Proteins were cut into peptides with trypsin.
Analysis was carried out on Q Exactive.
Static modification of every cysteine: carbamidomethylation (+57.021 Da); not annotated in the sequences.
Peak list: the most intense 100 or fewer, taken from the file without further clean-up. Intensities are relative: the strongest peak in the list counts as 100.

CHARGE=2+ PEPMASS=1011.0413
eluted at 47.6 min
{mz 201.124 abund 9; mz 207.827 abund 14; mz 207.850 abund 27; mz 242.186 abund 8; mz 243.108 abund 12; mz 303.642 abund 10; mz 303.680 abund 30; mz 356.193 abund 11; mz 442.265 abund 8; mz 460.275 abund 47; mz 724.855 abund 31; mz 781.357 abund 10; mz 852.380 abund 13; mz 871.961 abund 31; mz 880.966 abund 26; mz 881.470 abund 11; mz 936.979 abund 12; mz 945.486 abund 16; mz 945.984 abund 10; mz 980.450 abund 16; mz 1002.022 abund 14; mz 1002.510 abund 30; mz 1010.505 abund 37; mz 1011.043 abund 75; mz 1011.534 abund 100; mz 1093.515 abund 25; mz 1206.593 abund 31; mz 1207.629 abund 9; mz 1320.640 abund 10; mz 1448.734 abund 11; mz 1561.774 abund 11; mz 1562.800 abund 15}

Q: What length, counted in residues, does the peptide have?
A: The peptide has 18 residues.

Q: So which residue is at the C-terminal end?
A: Residue: leucine or isoleucine (L/I).

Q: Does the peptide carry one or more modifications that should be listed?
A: No, none.

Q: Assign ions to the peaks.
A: y4 = 460.275; b7 = 781.357; b8 +A = 852.380; b9 +Q = 980.450; b10 +L = 1093.515; b11 +L = 1206.593; b12 +N = 1320.640; b13 +Q = 1448.734; b13 2+ = 724.855; b14 +L = 1561.774; b16 2+ +KA = 880.966; b17 2+ +E = 945.486; y4-H2O = 442.265; b16-H2O 2+ = 871.961; b17-NH3 2+ = 936.979; a2 = 201.124; precursor-H2O 2+ = 1002.022; precursor-NH3 2+ = 1002.510; LK internal = 242.186; NQ internal = 243.108; LNQ internal = 356.193; b16 2+ isotope = 881.470; b17 2+ isotope = 945.984

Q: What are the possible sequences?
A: EVDQTAHAQLLNQLKAEL
Assignment confidence: near certain, 99%